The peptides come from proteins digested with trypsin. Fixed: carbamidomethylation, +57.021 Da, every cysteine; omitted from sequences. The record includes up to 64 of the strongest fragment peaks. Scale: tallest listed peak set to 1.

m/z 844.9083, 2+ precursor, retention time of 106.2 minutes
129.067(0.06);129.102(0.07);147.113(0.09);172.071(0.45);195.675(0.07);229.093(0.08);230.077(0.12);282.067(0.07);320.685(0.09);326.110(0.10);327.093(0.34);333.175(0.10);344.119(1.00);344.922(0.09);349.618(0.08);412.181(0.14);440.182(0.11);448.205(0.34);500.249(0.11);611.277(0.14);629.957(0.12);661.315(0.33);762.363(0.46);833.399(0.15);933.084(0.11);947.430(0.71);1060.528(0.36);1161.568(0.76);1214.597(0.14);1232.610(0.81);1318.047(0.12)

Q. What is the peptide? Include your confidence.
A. NGGDIATINATNVDADK, probability 0.99

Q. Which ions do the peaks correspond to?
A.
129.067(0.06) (unassigned);129.102(0.07) (y(1)-H2O);147.113(0.09) (y(1));172.071(0.45) (b(2));195.675(0.07) (unassigned);229.093(0.08) (b(3));230.077(0.12) (int. GGD);282.067(0.07) (unassigned);320.685(0.09) (unassigned);326.110(0.10) (b(4)-H2O);327.093(0.34) (b(4)-NH3);333.175(0.10) (y(3));344.119(1.00) (b(4));344.922(0.09) (unassigned);349.618(0.08) (unassigned);412.181(0.14) (unassigned);440.182(0.11) (b(5)-NH3);448.205(0.34) (y(4));500.249(0.11) (unassigned);611.277(0.14) (b(7)-H2O);629.957(0.12) (unassigned);661.315(0.33) (y(6));762.363(0.46) (y(7));833.399(0.15) (y(8));933.084(0.11) (unassigned);947.430(0.71) (unassigned);1060.528(0.36) (y(10));1161.568(0.76) (y(11));1214.597(0.14) (y(12)-H2O);1232.610(0.81) (y(12));1318.047(0.12) (unassigned)